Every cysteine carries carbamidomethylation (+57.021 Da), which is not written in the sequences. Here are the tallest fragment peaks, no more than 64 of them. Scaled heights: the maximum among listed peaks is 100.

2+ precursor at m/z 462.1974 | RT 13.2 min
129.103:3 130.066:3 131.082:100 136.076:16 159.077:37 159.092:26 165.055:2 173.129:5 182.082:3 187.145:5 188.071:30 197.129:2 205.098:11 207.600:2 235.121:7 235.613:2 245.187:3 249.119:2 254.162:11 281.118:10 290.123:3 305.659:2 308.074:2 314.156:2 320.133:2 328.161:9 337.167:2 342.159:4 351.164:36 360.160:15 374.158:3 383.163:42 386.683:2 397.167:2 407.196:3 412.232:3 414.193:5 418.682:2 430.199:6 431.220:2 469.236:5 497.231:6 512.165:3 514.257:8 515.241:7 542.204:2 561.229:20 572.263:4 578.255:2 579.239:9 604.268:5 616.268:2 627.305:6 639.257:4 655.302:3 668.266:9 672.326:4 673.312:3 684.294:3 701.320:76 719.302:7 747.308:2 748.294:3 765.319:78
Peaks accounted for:
205.098 y1 +W
512.165 y3 +CM[+15.9949]
668.266 y4 +R
765.319 y5 +P
383.163 y5 2+
418.682 y6 2+ +A
159.077 b2 +SA
412.232 b4 +PR
572.263 b5 +C
719.302 b6 +M[+15.9949]
604.268 y4-CH4SO
701.320 y5-CH4SO
748.294 y5-NH3
351.164 y5-CH4SO 2+
386.683 y6-CH4SO 2+
655.302 b6-CH4SO
131.082 a2
430.199 precursor-CH4SO 2+
254.162 PR internal
308.074 CM[+15.9949] internal
414.193 PRC internal
561.229 PRCM[+15.9949] internal
159.092 immonium W
Assignment: SAPRCM[+15.9949]W
Conf.: high
Other contenders: none in contention
Modified residues: oxidation on M6; Formula: C38H58N12O11S2; Calculated mass: 922.3789 Da; Error: +1.4 ppm; Source protein: Monocyte differentiation antigen CD14 (CD14, P08571); Protein's organism: Homo sapiens; Measured neutral mass: 922.380 Da; Residues whose order the peaks leave open: none

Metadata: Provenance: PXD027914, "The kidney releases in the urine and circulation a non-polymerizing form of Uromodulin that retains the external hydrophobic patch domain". Origin (species): Homo sapiens. The sample: method: Orbitrap Fusion Lumos, chymotrypsin digest, EThcD. Proteins were subjected to digestion with chymotrypsin. The experiment used HCD for fragmentation.